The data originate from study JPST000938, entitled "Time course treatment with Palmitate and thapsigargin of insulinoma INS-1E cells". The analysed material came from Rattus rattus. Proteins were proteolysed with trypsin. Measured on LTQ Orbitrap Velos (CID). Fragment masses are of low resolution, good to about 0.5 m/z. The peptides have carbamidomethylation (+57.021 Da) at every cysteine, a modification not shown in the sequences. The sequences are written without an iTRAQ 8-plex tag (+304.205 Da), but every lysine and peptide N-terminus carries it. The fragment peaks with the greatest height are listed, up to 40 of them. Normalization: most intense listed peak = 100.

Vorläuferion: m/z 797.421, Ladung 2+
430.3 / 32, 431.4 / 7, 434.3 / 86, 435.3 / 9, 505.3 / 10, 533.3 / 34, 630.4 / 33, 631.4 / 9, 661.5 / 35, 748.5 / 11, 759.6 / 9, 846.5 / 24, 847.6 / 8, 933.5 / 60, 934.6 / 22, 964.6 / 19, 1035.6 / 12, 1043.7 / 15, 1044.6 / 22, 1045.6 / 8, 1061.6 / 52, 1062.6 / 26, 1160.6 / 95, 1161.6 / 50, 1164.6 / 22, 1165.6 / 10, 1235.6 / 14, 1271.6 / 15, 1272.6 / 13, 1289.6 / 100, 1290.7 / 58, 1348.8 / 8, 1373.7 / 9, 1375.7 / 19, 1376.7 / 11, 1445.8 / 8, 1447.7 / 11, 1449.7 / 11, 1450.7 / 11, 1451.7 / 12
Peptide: EVQSSEAEALAR
Conf.: near certain
Not ruled out: n/a
Modified residues: only the fixed ones
Bonds covered: 10 of 11
Ions assigned:
| m/z | ion |
|---|---|
| 430.3 | y4+ |
| 431.4 | y4+ isotope |
| 434.3 | b1+ |
| 435.3 | b1+ isotope |
| 505.3 | a2+ |
| 533.3 | b2+ |
| 630.4 | y6+ |
| 631.4 | y6+ isotope |
| 661.5 | b3+ |
| 748.5 | b4+ |
| 759.6 | y7+ |
| 846.5 | y8+ |
| 847.6 | y8+ isotope |
| 933.5 | y9+ |
| 934.6 | y9+ isotope |
| 964.6 | b6+ |
| 1035.6 | b7+ |
| 1044.6 | y10-NH3+ |
| 1045.6 | y10-NH3+ isotope |
| 1061.6 | y10+ |
| 1062.6 | y10+ isotope |
| 1160.6 | y11+ |
| 1161.6 | y11+ isotope |
| 1164.6 | b8+ |
| 1165.6 | b8+ isotope |
| 1235.6 | b9+ |
| 1348.8 | b10+ |